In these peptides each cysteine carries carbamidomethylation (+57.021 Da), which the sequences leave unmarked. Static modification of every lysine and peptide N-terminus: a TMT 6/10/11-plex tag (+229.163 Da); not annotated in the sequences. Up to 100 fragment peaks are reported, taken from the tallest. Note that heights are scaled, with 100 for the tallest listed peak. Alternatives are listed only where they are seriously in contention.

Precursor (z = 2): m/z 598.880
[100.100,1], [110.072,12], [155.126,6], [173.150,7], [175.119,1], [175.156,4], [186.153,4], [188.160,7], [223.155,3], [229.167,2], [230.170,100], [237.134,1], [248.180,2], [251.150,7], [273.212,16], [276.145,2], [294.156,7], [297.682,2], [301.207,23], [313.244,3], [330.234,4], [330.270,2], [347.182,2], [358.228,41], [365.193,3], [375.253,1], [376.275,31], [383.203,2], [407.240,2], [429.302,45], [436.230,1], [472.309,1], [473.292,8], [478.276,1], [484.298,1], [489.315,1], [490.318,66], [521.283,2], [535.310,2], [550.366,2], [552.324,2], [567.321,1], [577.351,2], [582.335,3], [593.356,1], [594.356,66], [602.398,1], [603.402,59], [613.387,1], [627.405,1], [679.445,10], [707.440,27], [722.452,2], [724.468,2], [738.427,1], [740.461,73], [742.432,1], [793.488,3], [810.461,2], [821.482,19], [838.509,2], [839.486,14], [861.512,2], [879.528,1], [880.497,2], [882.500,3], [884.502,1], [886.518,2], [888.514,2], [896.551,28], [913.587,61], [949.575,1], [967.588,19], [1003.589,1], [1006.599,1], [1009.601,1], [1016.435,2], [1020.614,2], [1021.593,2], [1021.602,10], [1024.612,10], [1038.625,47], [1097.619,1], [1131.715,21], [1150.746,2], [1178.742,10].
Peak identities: 376.275 y1 +K, 490.318 y2 +N, 603.402 y3 +L, 740.461 y4 +H, 896.551 y6 +GV, 301.207 b1 +A, 358.228 b2 +G, 594.356 b4 +VH, 297.682 b4^2+, 707.440 b5 +L, 821.482 b6 +N, 472.309 y2-H2O, 473.292 y2-NH3, 722.452 y4-H2O, 879.528 y6-NH3, 273.212 a1, 330.234 a2, 429.302 a3, 679.445 a5, 793.488 a6, 223.155 int. HL-CO, 237.134 int. VH, 251.150 int. HL, 294.156 int. GVH, 365.193 int. HLN, 407.240 int. GVHL, 110.072 imm(H), 230.170 cleaved tag
Rank 1: AGVHLNK (confidence 0.99)
Molecular formula: C48[13C]8H95N13[15N]2O13 | Calculated monoisotopic mass: 1195.7443 Da | Share of listed intensity explained: 69%

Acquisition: Source organism: Staphylococcus aureus. Sample conditions: tmt mix: ticagrelor doses and temperatures (2D thermal proteome profiling). Enzyme: trypsin. The instrument was Q Exactive.